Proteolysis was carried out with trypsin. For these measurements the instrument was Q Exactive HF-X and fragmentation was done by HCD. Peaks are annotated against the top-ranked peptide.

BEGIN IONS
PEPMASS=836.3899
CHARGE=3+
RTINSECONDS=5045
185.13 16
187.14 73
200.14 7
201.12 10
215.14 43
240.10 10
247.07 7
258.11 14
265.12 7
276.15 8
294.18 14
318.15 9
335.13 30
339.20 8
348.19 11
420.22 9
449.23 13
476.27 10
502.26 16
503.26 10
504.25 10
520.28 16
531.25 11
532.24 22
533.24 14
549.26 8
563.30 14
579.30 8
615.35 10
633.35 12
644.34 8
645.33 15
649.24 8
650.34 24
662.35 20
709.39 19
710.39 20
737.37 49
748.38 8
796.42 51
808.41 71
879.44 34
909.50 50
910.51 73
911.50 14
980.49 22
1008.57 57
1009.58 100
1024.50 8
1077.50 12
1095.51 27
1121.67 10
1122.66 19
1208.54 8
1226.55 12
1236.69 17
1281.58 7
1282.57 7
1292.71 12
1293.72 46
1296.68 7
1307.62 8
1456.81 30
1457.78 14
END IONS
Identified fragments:
- 185.13: b2
- 276.15: y2
- 348.19: b3
- 476.27: y4
- 563.30: y5
- 650.34: y6
- 737.37: y7
- 808.41: y8
- 879.44: y9
- 980.49: y10
- 1077.50: y11-H2O
- 1095.51: y11
- 1208.54: y12-H2O
- 1226.55: y12
Likeliest peptide: LAYVALDFEQ[Deamidated]EMDTAASSSSLEK as its M+1 isotope (fair, 80%); LAYVALDFEQEMDTAASSSSLEK as its M+2 isotope (speculative, 10%)
A deamidated peptide is hard to tell from a heavier isotope of the unmodified one.